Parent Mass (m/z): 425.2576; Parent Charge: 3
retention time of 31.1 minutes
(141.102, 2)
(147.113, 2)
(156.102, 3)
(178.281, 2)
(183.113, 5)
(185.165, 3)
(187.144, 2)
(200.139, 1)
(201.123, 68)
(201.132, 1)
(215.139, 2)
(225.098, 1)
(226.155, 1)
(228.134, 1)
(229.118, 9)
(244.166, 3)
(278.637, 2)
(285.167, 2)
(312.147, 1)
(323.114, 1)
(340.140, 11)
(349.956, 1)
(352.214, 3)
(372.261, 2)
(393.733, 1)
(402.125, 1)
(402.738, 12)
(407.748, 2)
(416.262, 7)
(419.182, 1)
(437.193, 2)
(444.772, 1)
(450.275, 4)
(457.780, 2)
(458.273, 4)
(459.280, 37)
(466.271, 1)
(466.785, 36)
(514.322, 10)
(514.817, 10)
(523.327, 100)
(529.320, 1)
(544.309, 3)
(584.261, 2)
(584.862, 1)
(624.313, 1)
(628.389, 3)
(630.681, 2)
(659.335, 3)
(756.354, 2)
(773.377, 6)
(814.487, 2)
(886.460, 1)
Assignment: DILTSVVSRRK [probable]
Modifications: none | Mass error: -0.3 ppm | Matched intensity: 67% | Precursor neutral mass: 1272.751 Da | Stretches of unproven order: D1-I2, S5-R10
Ion assignments: y1 = 147.11; LT-CO internal = 187.14; a2 = 201.12; LT internal = 215.14; b2 = 229.12; y7-NH3(2+) = 407.75; y7(2+) = 416.26; y8-H2O(2+) = 457.78; y8-NH3(2+) = 458.27; y8(2+) = 466.79; y9-H2O(2+) = 514.32; y9-NH3(2+) = 514.82; y9(2+) = 523.33; y4-NH3 = 529.32; y5-NH3 = 628.39; y7-NH3 = 814.49

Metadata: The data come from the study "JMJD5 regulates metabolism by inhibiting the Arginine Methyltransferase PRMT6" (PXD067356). The study's record names Homo sapiens and Mus musculus. Enzymatic digestion was performed using trypsin. Note that the data were acquired on Orbitrap Fusion Lumos with HCD fragmentation.